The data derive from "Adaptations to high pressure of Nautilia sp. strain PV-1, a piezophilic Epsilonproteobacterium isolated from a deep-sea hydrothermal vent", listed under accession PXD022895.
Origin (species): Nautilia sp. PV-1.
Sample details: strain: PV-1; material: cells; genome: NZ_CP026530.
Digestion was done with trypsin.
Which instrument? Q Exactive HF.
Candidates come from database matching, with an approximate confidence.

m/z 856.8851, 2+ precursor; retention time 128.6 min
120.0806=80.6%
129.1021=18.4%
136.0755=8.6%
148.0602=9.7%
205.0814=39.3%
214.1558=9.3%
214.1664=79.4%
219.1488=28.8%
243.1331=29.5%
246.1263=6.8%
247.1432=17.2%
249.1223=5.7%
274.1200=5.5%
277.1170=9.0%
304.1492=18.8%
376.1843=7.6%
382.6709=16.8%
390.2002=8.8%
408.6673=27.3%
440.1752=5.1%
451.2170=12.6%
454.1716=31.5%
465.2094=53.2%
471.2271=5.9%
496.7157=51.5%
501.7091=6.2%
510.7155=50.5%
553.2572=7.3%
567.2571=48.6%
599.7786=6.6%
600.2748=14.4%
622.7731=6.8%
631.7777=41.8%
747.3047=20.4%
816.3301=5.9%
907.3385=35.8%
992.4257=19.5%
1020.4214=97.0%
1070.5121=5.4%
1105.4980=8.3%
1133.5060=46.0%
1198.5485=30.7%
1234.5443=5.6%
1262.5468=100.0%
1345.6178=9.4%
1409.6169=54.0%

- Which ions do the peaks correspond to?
  120.0806 → imm. F
148.0602 → y1
205.0814 → y2
219.1488 → FV-CO internal
243.1331 → IE internal
246.1263 → C[Carbamidomethyl]I-CO internal
247.1432 → FV internal
249.1223 → EF-CO internal
274.1200 → C[Carbamidomethyl]I internal
277.1170 → EF internal
304.1492 → y3
376.1843 → EFV internal
390.2002 → IEF internal
451.2170 → y4
454.1716 → b8 2+
471.2271 → b5
501.7091 → b9-H2O 2+
510.7155 → b9 2+
567.2571 → b10 2+
600.2748 → b6
622.7731 → b11-H2O 2+
631.7777 → b11 2+
747.3047 → b7
907.3385 → b8
992.4257 → a9
1020.4214 → b9
1133.5060 → b10
1198.5485 → b11-CH4SO
1262.5468 → b11
1345.6178 → b12-CH4SO
1409.6169 → b12

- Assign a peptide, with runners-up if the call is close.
  RGDAAEM[Oxidation]C[Carbamidomethyl]IIEFVGE
Certainty: 99%

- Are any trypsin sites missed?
  Total missed: 1 (after R1).

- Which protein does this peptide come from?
  Large ribosomal subunit protein bL17 (rplQ, B9L6T6, Nautilia profundicola), residues 108 to 122.